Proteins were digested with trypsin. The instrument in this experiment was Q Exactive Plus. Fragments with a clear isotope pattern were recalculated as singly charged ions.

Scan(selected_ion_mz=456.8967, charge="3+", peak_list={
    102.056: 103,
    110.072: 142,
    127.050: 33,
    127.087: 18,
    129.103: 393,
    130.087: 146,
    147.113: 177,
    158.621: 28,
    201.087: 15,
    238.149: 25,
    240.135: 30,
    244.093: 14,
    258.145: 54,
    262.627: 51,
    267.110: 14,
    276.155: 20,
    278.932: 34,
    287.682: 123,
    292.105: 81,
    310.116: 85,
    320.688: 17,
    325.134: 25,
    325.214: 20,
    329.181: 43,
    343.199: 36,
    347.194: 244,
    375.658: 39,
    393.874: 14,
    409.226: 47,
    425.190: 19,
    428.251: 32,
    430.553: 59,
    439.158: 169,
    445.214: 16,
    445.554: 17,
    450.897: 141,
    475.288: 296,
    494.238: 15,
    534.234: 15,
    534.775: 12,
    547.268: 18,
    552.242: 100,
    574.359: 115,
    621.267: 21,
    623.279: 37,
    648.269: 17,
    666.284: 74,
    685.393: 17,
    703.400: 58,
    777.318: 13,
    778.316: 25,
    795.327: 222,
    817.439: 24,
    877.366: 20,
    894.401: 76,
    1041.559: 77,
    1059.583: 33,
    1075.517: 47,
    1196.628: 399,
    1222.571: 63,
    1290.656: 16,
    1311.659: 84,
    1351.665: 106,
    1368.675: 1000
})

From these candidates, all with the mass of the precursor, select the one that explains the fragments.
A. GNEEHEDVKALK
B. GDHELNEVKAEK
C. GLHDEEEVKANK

Choice B (GDHELNEVKAEK). b and y ions matched: 3 for A, 20 for B and 6 for C.

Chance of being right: 99%
Peak annotations:
y1 +K: 147.113
y2 +E: 276.155
y3 +A: 347.194
y4 +K: 475.288
y4++: 238.149
y5 +V: 574.359
y5++: 287.682
y6 +E: 703.400
y7 +N: 817.439
y7++: 409.226
y10 +HEL: 1196.628
y11 +D: 1311.659
b3 +GDH: 310.116
b4 +E: 439.158
b5 +L: 552.242
b6 +N: 666.284
b7 +E: 795.327
b8 +V: 894.401
b10++ +KA: 547.268
b11 +E: 1222.571
y1-H2O: 129.103
y1-NH3: 130.087
y2-H2O: 258.145
y3-H2O: 329.181
y6-H2O: 685.393
y6-H2O++: 343.199
y9-H2O: 1041.559
b3-H2O: 292.105
b5-H2O: 534.234
b6-H2O: 648.269
b6-NH3++: 325.134
b7-H2O: 777.318
b8-NH3: 877.366
b10-H2O: 1075.517
prec-H2O+++: 450.897
prec: 1368.675
internal-AE: 201.087
internal-NE: 244.093
internal-HE: 267.110
internal-EVKA: 428.251
internal-HELN: 494.238
imm E: 102.056
imm H: 110.072